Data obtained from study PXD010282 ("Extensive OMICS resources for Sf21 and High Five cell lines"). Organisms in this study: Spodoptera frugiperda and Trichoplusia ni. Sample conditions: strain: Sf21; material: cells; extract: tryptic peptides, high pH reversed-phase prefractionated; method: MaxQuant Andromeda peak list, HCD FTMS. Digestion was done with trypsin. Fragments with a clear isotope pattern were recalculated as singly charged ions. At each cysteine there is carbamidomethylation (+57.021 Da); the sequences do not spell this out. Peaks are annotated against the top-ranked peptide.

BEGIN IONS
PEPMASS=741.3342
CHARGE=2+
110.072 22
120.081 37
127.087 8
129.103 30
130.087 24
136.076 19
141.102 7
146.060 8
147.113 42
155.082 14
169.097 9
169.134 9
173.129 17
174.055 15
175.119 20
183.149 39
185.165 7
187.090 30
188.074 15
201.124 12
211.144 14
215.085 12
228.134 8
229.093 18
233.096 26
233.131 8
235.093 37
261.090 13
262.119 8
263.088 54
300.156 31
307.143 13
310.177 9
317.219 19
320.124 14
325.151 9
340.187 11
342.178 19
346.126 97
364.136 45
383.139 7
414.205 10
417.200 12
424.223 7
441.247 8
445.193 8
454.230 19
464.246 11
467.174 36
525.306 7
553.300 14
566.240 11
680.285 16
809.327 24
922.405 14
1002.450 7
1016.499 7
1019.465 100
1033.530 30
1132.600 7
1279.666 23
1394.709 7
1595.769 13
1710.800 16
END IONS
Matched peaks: 147.11 -> y1 +K; 307.14 -> y2 +C; 467.17 -> y3 +C; 566.24 -> y4 +V; 680.29 -> y5 +N; 809.33 -> y6 +E; 922.41 -> y7 +L; 1019.47 -> y8 +P; 263.09 -> b2 +MM; 364.14 -> b3 +T; 129.10 -> y1-H2O; 130.09 -> y1-NH3; 346.13 -> b3-H2O; 445.19 -> b4-H2O; 235.09 -> a2; 173.13 -> internal-TV-CO; 183.15 -> internal-PL-CO; 201.12 -> internal-TV; 211.14 -> internal-PL; 215.09 -> internal-MT-H2O; 233.10 -> internal-MT; 340.19 -> internal-PLE; 454.23 -> internal-PLEN; 553.30 -> internal-PLENV
Best match: MMTVPLENVCCK
Match probability: 0.50
Not ruled out: MMTVPIENVCCK [0.50]
These differ only by I and L, which have the same mass.
Neutral mass: 1480.654 Da